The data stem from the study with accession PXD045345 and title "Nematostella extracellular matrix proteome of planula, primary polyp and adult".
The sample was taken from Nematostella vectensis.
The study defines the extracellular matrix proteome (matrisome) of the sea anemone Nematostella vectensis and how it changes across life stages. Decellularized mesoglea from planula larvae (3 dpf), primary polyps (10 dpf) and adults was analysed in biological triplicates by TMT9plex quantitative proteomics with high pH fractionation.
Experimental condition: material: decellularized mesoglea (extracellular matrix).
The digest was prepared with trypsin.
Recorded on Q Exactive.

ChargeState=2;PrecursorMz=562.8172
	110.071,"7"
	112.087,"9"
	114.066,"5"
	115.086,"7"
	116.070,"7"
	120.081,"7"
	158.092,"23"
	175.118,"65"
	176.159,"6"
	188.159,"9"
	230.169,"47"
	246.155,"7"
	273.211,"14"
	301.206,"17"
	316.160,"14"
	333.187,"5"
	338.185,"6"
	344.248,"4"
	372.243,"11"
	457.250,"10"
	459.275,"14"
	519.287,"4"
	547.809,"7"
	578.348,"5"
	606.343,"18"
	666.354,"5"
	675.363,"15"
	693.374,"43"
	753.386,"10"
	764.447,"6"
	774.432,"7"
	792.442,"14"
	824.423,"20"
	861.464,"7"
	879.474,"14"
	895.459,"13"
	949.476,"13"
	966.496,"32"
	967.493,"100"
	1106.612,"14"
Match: (tmt)-AASFSVSAR
How sure: very strong, 99%
Modifications: a TMT 6/10/11-plex tag on the N-terminus | Elemental formula: C46[13C]4H82N13[15N]O15 | Theoretical neutral mass: 1123.6189 Da | Mass error: +0.9 ppm | Bonds covered: 8 of 8 | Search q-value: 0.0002 | Residues the ladder does not order: none
Assigned peaks:
R-NH3 immonium: 112.087
F immonium: 120.081
y1-NH3+: 158.092
y1+: 175.118
tag ion: 230.169
y2+: 246.155
a1+: 273.211
b1+: 301.206
y3-NH3+: 316.160
y3+: 333.187
a2+: 344.248
b2+: 372.243
b3+: 459.275
y5+: 519.287
a4+: 578.348
b4+: 606.343
y6+: 666.354
b5-H2O+: 675.363
b5+: 693.374
y7+: 753.386
a6+: 764.447
b6-H2O+: 774.432
b6+: 792.442
y8+: 824.423
b7-H2O+: 861.464
b7+: 879.474